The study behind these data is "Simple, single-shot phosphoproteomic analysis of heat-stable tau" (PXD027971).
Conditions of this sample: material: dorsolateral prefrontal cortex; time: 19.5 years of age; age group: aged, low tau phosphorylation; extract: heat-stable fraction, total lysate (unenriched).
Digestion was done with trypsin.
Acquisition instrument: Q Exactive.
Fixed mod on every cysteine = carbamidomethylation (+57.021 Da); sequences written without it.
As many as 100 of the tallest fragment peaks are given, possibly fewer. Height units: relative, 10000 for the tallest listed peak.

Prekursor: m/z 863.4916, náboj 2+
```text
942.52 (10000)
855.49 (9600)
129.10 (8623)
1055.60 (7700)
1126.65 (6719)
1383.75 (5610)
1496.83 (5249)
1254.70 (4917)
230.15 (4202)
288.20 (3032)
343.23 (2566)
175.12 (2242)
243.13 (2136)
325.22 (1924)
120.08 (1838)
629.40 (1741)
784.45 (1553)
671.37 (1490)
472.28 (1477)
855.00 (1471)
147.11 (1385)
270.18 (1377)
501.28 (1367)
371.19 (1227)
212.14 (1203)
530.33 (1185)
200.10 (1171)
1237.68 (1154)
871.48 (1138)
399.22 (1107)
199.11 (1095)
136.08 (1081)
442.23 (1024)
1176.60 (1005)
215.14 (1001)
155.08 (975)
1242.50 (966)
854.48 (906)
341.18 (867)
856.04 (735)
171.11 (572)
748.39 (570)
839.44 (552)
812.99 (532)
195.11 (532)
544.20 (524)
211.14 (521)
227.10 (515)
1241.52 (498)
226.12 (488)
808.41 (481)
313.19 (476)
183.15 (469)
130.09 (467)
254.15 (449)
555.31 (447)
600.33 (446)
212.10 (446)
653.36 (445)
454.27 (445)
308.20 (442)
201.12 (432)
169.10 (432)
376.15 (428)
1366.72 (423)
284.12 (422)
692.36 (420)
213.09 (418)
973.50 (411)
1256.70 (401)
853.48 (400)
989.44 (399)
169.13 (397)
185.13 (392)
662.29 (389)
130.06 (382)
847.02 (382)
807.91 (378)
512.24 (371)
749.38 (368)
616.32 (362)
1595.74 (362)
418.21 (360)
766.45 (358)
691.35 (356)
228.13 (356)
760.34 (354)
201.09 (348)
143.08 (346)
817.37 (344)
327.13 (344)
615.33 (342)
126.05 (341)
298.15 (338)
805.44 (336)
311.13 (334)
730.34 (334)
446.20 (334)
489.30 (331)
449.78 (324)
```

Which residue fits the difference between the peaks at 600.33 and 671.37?
The distance between the peaks is 71.04, which fits the residue mass of alanine (A), 71.04.

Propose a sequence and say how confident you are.
TKLEQALSPEVLELR
How sure: 99%

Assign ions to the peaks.
942.52: y8+, 855.49: y7+, 1055.60: y9+, 1126.65: y10+, 1383.75: y12+, 1496.83: y13+, 1254.70: y11+, 230.15: b2+, 288.20: y2+, 343.23: b3+, 175.12: y1+, 243.13: LE internal, 325.22: b3-H2O+, 629.40: y5+, 784.45: b7+, 671.37: b6+, 472.28: b4+, 371.19: LEQ internal, 212.14: b2-H2O+, 530.33: y4+, 200.10: QA internal, 1237.68: y11-NH3+, 871.48: b8+, 199.11: PE-CO internal, 442.23: LEQA internal, 215.14: LE-CO internal, 854.48: p-H2O++, 227.10: PE internal, 313.19: QAL internal, 555.31: y10-NH3++, 600.33: b5+, 653.36: b6-H2O+, 454.27: b4-H2O+, 201.12: LS internal, 1366.72: y12-NH3+, 853.48: b8-H2O+, 185.13: AL internal, 766.45: b7-H2O+

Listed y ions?
y1, y2, y4, y5, y7, y8, y9, y10, y11, y12 and y13.